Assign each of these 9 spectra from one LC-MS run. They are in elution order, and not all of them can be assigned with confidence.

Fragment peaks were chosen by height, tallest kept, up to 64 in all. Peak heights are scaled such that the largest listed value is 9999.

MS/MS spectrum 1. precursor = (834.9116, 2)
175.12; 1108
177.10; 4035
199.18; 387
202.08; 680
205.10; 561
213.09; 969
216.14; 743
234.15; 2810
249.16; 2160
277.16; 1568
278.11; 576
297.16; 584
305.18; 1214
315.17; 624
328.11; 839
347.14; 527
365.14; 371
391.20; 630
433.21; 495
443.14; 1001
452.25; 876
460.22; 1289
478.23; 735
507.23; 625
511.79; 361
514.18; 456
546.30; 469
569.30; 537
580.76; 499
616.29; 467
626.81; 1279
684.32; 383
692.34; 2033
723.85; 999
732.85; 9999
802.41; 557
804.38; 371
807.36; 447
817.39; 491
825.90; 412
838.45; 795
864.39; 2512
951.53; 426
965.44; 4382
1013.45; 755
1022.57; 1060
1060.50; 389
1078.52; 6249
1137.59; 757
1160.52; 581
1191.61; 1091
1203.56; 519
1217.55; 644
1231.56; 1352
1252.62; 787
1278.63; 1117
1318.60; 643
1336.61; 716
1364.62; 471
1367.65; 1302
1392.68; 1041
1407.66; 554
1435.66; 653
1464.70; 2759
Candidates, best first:
  LYNSILTGDYD[-18.0106]SAVR (toss-up, 55%)
  LYNSILTGDYDS[-18.0106]AVR (long shot, 30%)
Ions assigned (top candidate): 175.12 [y1], 249.16 [a2], 277.16 [b2], 297.16 [int(NSI-H2O)], 315.17 [int(NSI)], 347.14 [int(YNS-H2O)], 365.14 [int(YNS)], 391.20 [b3], 460.22 [b4-H2O], 478.23 [b4], 692.34 [y6], 807.36 [y7], 864.39 [y8], 965.44 [y9], 1060.50 [y10-H2O], 1078.52 [y10], 1191.61 [y11], 1278.63 [y12], 1392.68 [y13]

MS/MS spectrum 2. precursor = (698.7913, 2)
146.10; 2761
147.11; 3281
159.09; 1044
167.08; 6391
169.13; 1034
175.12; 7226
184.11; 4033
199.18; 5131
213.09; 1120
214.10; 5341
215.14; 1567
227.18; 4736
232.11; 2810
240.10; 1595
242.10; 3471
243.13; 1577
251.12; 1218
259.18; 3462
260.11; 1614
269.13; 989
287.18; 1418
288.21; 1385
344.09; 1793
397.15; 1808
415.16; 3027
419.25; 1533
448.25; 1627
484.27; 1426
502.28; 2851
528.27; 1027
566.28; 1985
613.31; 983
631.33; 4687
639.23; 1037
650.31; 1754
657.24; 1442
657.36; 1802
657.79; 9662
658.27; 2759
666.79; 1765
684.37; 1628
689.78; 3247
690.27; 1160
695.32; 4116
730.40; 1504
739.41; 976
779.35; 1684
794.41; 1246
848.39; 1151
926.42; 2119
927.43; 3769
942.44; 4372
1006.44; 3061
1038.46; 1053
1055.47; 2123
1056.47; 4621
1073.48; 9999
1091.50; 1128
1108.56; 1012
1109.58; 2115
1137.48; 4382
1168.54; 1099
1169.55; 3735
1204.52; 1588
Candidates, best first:
  QMMD[-18.0106]DVEMM[+15.9949]IR (long shot, 30%)
  QMMD[-18.0106]DVEM[+15.9949]MIR (long shot, 30%)
  QMMDD[-18.0106]VEM[+15.9949]MIR (long shot, 30%)
Ions assigned (top candidate): 175.12 [y1], 232.11 [a2], 242.10 [b2-H2O], 260.11 [b2], 288.21 [y2], 344.09 [int(MD[-18.0106]D)], 502.28 [y4-CH4SO], 566.28 [y4], 631.33 [y5-CH4SO], 666.79 [precursor-CH4SO++], 689.78 [precursor-H2O++], 690.27 [precursor-NH3++], 695.32 [y5], 730.40 [y6-CH4SO], 942.44 [y8-CH4SO], 1006.44 [y8], 1073.48 [y9-CH4SO], 1137.48 [y9], 1204.52 [y10-CH4SO]

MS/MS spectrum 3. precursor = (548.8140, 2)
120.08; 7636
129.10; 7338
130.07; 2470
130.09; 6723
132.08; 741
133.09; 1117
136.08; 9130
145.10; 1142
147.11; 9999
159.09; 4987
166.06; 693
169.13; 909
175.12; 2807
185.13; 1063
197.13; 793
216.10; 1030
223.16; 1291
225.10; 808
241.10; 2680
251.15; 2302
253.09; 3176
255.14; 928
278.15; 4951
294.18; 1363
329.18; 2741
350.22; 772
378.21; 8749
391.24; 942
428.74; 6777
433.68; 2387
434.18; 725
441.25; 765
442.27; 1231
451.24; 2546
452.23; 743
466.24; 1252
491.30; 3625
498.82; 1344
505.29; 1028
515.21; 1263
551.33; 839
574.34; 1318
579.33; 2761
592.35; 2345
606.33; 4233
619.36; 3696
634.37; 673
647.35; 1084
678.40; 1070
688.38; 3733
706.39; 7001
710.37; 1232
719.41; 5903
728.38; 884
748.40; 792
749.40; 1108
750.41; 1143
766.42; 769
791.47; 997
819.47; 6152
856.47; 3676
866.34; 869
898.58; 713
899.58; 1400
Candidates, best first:
  [+27.9949]-VIHLTNLMK (very likely, 90%)
Mods: formylation on the N-terminus; Theoretical neutral mass: 1095.6111 Da; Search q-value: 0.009
Ions assigned: 129.10 [y1-H2O], 130.09 [y1-NH3], 147.11 [y1], 216.10 [int(TN)], 223.16 [int(IH-CO)], 251.15 [int(IH)], 278.15 [y2], 329.18 [int(LTN)], 350.22 [a3], 378.21 [b3], 391.24 [y3], 428.74 [y7++], 442.27 [int(LTNL)], 466.24 [int(HLTN)], 491.30 [b4], 505.29 [y4], 574.34 [b5-H2O], 592.35 [b5], 606.33 [y5], 678.40 [a6], 688.38 [b6-H2O], 706.39 [b6], 719.41 [y6], 819.47 [b7], 856.47 [y7]

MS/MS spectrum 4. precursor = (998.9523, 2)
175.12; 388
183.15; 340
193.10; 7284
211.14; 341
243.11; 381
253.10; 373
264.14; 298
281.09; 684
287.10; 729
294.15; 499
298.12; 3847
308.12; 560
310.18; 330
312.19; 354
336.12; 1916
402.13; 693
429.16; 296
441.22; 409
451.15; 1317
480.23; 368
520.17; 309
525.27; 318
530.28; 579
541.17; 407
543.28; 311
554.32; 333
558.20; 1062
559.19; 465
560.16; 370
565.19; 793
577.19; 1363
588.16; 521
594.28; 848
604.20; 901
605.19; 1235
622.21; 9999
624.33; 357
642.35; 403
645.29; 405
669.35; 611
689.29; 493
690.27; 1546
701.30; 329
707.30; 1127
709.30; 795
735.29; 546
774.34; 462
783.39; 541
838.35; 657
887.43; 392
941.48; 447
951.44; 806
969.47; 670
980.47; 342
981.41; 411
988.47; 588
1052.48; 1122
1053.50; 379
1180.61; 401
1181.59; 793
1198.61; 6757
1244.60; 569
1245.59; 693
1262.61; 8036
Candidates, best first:
  [+57.0215]-YDDNGIPLTLEDNWM[+15.9949]K (likely, 70%)
Ions assigned: 183.15 [int(IP-CO)], 193.10 [a1], 211.14 [int(IP)], 287.10 [int(DNG)], 294.15 [y2], 308.12 [a2], 312.19 [int(PLT)], 336.12 [b2], 402.13 [int(DDNG)], 451.15 [b3], 480.23 [y3], 554.32 [int(PLTLE)], 565.19 [b4], 594.28 [y4], 604.20 [b5-H2O], 605.19 [b5-NH3], 622.21 [b5], 669.35 [int(PLTLED)], 707.30 [a6], 709.30 [y5], 735.29 [b6], 774.34 [y6-CH4SO], 838.35 [y6], 887.43 [y7-CH4SO], 951.44 [y7], 988.47 [y8-CH4SO], 1052.48 [y8], 1198.61 [y10-CH4SO], 1244.60 [y10-H2O], 1245.59 [y10-NH3], 1262.61 [y10]

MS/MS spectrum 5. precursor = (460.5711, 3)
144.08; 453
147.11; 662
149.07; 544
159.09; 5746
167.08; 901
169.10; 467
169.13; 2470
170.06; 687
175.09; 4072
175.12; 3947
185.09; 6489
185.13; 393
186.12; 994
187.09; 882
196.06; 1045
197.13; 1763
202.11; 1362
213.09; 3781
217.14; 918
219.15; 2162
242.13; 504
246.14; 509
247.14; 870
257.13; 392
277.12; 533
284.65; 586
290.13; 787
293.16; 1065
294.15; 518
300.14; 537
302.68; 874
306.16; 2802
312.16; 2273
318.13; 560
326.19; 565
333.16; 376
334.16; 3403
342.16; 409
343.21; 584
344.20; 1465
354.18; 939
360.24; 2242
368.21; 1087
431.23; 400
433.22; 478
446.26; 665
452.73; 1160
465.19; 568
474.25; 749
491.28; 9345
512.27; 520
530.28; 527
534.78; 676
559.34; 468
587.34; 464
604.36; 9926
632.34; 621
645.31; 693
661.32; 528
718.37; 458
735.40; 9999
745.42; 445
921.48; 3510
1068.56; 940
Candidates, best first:
  DPVFWMIMK[+57.0215]R (likely, 75%)
Ions assigned: 159.09 [Imm-W], 169.13 [int(PV-CO)], 175.12 [y1], 185.09 [a2], 197.13 [int(PV)], 213.09 [b2], 219.15 [int(VF-CO)], 246.14 [y3++], 247.14 [int(VF)], 290.13 [int(WM-CO)], 294.15 [b3-H2O], 302.68 [y4++], 306.16 [int(FW-CO)], 312.16 [b3], 318.13 [int(WM)], 334.16 [int(FW)], 343.21 [y2-NH3], 344.20 [int(PVF)], 360.24 [y2], 368.21 [y5++], 433.22 [int(VFW)], 452.73 [y6-NH3++], 465.19 [int(FWM)], 474.25 [y3-NH3], 491.28 [y3], 530.28 [int(PVFW)], 534.78 [y7++], 587.34 [y4-NH3], 604.36 [y4], 645.31 [b5], 661.32 [int(PVFWM)], 718.37 [y5-NH3], 735.40 [y5], 921.48 [y6], 1068.56 [y7]

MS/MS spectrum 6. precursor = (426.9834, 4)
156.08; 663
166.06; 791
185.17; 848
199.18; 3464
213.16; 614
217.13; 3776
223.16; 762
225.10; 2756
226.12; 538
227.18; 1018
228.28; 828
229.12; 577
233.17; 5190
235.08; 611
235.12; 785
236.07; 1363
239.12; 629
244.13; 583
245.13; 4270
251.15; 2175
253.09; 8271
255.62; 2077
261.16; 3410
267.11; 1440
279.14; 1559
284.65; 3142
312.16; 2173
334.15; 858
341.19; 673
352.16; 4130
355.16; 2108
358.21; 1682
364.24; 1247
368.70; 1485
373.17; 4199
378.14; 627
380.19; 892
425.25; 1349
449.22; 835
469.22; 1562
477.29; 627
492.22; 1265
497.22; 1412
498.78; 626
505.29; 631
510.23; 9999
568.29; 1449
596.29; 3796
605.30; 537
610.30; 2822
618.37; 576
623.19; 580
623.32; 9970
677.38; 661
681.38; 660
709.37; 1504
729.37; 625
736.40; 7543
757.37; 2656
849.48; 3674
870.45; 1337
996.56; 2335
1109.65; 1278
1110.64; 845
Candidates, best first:
  VDHPFLFLILHED[-18.0106]K (very likely, 85%)
Mods: dehydration on D13; Theoretical neutral mass: 1703.9035 Da; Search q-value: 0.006; Taxon: Bombyx mori
Ions assigned: 199.18 [int(LI-CO)], 217.13 [int(PF-CO)], 223.16 [int(LH-CO)], 225.10 [int(DH-CO)], 226.12 [y2-H2O], 227.18 [int(LI)], 233.17 [int(FL-CO)], 235.12 [int(HP)], 239.12 [int(HE-CO)], 244.13 [y2], 245.13 [int(PF)], 251.15 [int(LH)], 253.09 [int(DH)], 255.62 [y4++], 261.16 [int(FL)], 267.11 [int(HE)], 312.16 [y5++], 334.15 [b3-H2O], 352.16 [b3], 355.16 [y3-H2O], 358.21 [int(PFL)], 364.24 [int(ILH)], 368.70 [y6++], 373.17 [y3], 380.19 [int(LHE)], 425.25 [y7++], 449.22 [b4], 492.22 [y4-H2O], 497.22 [int(DHPF)], 498.78 [y8++], 505.29 [int(PFLF)], 510.23 [y4], 568.29 [a5], 596.29 [b5], 605.30 [y5-H2O], 618.37 [int(PFLFL)], 623.32 [y5], 677.38 [y11++], 681.38 [a6], 709.37 [b6], 736.40 [y6], 849.48 [y7], 996.56 [y8]

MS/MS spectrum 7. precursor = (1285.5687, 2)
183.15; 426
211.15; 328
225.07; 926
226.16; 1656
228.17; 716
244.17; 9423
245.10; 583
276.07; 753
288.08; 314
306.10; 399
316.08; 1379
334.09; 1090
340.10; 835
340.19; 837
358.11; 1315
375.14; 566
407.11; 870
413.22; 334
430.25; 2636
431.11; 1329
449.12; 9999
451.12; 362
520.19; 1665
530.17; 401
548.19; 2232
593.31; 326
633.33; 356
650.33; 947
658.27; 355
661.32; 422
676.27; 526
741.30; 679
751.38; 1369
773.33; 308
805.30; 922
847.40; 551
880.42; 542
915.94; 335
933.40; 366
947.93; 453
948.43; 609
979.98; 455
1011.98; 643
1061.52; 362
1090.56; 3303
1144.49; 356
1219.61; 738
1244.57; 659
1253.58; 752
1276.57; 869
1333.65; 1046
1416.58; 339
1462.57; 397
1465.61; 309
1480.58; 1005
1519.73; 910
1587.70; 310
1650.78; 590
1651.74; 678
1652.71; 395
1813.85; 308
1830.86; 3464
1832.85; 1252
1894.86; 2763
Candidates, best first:
  [+42.0106]-MC[+57.0215]DVKPM[+15.9949]MWNEPLETGYWPK (likely, 75%)
Ions assigned: 183.15 [int(PL-CO)], 211.15 [int(PL)], 226.16 [y2-H2O], 228.17 [int(VK)], 244.17 [y2], 245.10 [int(PM[+15.9949])], 276.07 [int(C[+57.0215]D)], 306.10 [a2], 316.08 [b2-H2O], 334.09 [b2], 340.19 [int(EPL)], 375.14 [int(C[+57.0215]DV)], 413.22 [y3-NH3], 430.25 [y3], 431.11 [b3-H2O], 449.12 [b3], 520.19 [a4], 530.17 [b4-H2O], 548.19 [b4], 593.31 [y4], 650.33 [y5], 658.27 [b5-H2O], 661.32 [int(PLETGY)], 751.38 [y6], 773.33 [b6], 805.30 [int(PM[+15.9949]MWNE)], 880.42 [y7], 915.94 [y15-CH4SO++], 947.93 [y15++], 948.43 [y15++ M+1], 979.98 [y16-CH4SO++], 1011.98 [y16++], 1061.52 [y17++], 1090.56 [y9], 1219.61 [y10], 1253.58 [precursor-CH4SO++], 1276.57 [precursor-H2O++], 1333.65 [y11], 1416.58 [b11-CH4SO], 1462.57 [b11-H2O], 1480.58 [b11], 1519.73 [y12], 1650.78 [y13], 1830.86 [y15-CH4SO], 1894.86 [y15]

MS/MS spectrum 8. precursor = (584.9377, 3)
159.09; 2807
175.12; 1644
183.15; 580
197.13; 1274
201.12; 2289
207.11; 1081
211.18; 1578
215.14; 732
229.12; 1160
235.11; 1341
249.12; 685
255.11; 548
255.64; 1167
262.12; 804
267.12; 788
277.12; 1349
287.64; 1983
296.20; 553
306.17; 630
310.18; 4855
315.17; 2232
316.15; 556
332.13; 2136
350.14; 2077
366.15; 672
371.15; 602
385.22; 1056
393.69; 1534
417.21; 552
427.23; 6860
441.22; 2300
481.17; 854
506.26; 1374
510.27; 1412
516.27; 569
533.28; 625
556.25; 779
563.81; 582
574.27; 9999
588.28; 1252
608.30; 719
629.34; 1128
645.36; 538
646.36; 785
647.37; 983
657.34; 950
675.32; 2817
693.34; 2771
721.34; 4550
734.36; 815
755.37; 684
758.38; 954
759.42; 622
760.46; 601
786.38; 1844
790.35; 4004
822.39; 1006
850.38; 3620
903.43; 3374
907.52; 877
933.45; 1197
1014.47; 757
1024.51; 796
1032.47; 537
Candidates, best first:
  [+42.0106]-RLDM[+15.9949]FELDSFMYK (very likely, 90%)
Mods: acetylation on the N-terminus and oxidation on M4; Theoretical neutral mass: 1751.7899 Da; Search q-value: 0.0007
Ions assigned: 201.12 [int(LD-CO)], 207.11 [int(SF-CO)], 229.12 [int(LD)], 235.11 [int(SF)], 249.12 [int(FE-CO)], 277.12 [int(FE)], 287.64 [b4++], 310.18 [y2], 316.15 [int(LDS)], 332.13 [int(DSF-H2O)], 350.14 [int(DSF)], 366.15 [int(SFM)], 427.23 [b3], 441.22 [y3], 481.17 [int(DSFM)], 510.27 [b4-CH4SO], 574.27 [b4], 588.28 [y4], 657.34 [b5-CH4SO], 675.32 [y5], 693.34 [a5], 721.34 [b5], 786.38 [b6-CH4SO], 790.35 [y6], 822.39 [a6], 850.38 [b6], 903.43 [y7], 1014.47 [y8-H2O], 1032.47 [y8]

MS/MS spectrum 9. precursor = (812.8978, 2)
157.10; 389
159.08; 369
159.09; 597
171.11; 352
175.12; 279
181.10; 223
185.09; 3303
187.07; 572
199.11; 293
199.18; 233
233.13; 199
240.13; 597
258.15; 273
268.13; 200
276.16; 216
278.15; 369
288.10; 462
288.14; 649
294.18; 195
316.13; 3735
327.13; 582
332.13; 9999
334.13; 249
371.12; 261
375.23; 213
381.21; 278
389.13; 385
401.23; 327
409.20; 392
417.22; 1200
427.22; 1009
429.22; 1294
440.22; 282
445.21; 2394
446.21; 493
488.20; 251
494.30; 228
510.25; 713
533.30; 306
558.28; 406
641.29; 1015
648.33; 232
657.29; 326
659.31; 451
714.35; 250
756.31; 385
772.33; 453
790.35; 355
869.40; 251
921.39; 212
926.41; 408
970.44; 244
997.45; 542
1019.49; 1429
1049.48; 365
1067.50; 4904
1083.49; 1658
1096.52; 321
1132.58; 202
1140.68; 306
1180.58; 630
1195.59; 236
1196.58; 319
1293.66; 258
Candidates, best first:
  [+26.0157]-TGM[+15.9949]LLPTLDMTMMK (very likely, 90%)
Mods: an acetaldehyde adduct on the N-terminus and oxidation on M3; Theoretical neutral mass: 1623.7744 Da; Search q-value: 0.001
Ions assigned: 157.10 [a2], 171.11 [int(PT-CO)], 181.10 [int(PT-H2O)], 185.09 [b2], 199.11 [int(PT)], 268.13 [b3-CH4SO], 278.15 [y2], 332.13 [b3], 381.21 [b4-CH4SO], 409.20 [y3], 417.22 [a4], 427.22 [int(PTLD)], 445.21 [b4], 494.30 [b5-CH4SO], 510.25 [y4], 659.31 [int(PTLDMT)], 756.31 [y6], 869.40 [y7], 970.44 [y8], 1049.48 [y9-H2O], 1067.50 [y9], 1180.58 [y10], 1293.66 [y11]

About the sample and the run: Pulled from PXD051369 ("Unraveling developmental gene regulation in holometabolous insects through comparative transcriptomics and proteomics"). This sample is of Bombyx mori origin. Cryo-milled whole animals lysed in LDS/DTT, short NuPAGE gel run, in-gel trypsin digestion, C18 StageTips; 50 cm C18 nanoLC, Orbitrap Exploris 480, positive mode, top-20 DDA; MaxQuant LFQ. The sample: material: whole animal; time: pupa, day 3 post-pupation; stage: pupa. The peptides come from proteins digested with trypsin. The instrument was Orbitrap Exploris 480, and the fragmentation method was HCD.